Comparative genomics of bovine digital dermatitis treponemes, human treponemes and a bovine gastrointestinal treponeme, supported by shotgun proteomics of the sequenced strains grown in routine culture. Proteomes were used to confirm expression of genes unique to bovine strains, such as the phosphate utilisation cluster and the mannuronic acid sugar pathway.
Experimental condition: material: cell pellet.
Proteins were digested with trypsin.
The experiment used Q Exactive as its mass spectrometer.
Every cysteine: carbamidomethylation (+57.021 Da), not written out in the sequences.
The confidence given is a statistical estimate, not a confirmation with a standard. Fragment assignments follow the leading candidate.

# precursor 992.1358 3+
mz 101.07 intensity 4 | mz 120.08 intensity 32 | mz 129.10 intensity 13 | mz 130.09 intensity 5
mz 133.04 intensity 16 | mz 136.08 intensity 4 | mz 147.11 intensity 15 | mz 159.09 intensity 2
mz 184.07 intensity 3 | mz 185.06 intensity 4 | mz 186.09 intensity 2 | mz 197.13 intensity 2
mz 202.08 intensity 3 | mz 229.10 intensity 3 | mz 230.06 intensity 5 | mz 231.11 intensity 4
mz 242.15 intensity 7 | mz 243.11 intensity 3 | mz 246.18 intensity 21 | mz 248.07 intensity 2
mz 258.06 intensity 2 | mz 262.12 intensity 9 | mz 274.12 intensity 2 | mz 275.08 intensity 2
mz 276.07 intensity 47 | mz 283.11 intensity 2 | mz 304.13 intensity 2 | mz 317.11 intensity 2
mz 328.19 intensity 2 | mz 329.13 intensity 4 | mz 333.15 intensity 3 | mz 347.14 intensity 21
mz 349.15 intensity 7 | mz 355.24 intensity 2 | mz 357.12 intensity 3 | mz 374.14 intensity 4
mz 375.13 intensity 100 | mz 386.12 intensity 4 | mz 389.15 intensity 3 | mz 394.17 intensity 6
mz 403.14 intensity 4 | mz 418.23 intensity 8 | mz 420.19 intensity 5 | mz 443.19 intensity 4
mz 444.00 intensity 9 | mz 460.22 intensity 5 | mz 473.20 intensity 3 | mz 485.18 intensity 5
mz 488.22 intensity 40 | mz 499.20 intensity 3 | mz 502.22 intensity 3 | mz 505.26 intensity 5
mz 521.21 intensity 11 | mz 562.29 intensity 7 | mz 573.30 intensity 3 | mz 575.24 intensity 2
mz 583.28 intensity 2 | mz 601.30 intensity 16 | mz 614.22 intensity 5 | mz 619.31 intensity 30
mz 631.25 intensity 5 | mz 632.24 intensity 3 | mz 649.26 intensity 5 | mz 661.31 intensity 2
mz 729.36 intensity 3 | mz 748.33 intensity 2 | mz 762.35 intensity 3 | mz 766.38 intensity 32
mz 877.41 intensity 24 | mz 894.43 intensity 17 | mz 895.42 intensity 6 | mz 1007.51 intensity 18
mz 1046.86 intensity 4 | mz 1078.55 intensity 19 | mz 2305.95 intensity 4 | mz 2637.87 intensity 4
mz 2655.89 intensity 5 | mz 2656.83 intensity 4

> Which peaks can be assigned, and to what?
147.11  y1 +K
246.18  y2 +V
418.23  y4 +GD
505.26  y5 +S
562.29  y6 +G
619.31  y7 +G
766.38  y8 +F
894.43  y9 +Q
1007.51  y10 +I
1078.55  y11 +A
276.07  b2 +CD
375.13  b3 +V
488.22  b4 +L
601.30  b5 +I
729.36  b6 +Q
129.10  y1-18
130.09  y1-17
877.41  y9-17
258.06  b2-18
357.12  b3-18
133.04  a1
248.07  a2
347.14  a3
460.22  a4
573.30  a5
184.07  SN-18 internal
186.09  NA internal
202.08  SN internal
229.10  NN internal
242.15  IQ internal
243.11  QN internal
262.12  FN internal
275.08  NC internal
317.11  GSGD internal
328.19  DVL internal
349.15  SNF internal
355.24  LIQ internal
403.14  QNC internal
420.19  ASNF internal
101.07  immonium Q
120.08  immonium F

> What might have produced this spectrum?
CDVLIQNCVFNNASNFAIQFGGSGDVK - very strong, 99%

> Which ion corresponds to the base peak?
Ion: b3. m/z: 375.13. Corresponds to the first 3 residues (CDV), charge 1+.

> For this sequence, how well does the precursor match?
The calculated value is m/z 992.1323, and the resulting error is +3.6 ppm.

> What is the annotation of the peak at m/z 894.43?
Assignment for m/z 894.43: y9, i.e. the last 9 residues (QFGGSGDVK), charge 1+.

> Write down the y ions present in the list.
y1, y2, y4, y5, y6, y7, y8, y9, y10 and y11.